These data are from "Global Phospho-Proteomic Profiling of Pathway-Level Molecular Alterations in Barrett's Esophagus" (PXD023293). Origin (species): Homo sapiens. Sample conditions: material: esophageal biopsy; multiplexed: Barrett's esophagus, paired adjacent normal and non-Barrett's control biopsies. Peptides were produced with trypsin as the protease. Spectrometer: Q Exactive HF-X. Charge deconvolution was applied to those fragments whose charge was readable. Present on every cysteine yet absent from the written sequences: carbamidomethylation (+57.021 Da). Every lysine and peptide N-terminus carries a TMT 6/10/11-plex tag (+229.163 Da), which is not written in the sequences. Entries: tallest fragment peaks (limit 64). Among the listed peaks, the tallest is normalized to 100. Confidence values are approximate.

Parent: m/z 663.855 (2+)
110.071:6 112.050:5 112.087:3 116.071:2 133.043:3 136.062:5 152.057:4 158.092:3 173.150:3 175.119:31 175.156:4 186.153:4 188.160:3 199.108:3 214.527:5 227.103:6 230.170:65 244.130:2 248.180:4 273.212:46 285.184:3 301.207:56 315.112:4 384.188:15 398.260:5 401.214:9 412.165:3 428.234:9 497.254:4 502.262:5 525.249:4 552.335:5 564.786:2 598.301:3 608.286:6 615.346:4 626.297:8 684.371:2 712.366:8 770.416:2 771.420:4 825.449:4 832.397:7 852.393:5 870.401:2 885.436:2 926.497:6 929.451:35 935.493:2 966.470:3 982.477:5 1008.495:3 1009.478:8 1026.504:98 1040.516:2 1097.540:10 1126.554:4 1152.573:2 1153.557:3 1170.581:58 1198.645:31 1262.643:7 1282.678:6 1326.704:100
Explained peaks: 175.119 -> y1 +R, 401.214 -> y3 +PE, 502.262 -> y4 +T, 615.346 -> y5 +L, 832.397 -> y7 +GC, 929.451 -> y8 +P, 1026.504 -> y9 +P, 301.207 -> b1 +A, 398.260 -> b2 +P, 552.335 -> b4 +PG, 712.366 -> b5 +C, 825.449 -> b6 +L, 926.497 -> b7 +T, 158.092 -> y1-NH3, 384.188 -> y3-NH3, 1008.495 -> y9-H2O, 1009.478 -> y9-NH3, 273.212 -> a1, 684.371 -> a5, 1326.704 -> precursor, 199.108 -> internal TP, 227.103 -> internal PE, 315.112 -> internal PGC, 412.165 -> internal PPGC, 525.249 -> internal PPGCL, 626.297 -> internal PPGCLT, 112.087 -> imm R-NH3, 133.043 -> imm C(cam), 230.170 -> tag ion
Potential peptides:
1. APPGCLTPER 99%
PTMs: only the fixed ones | Theoretical neutral mass: 1325.6965 Da | Matched intensity: 71% | Backbone bonds with an ion: 8 of 9 | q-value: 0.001 | Taxon: Homo sapiens | Measured neutral mass: 1325.695 Da | Residues the ladder does not order: P8-E9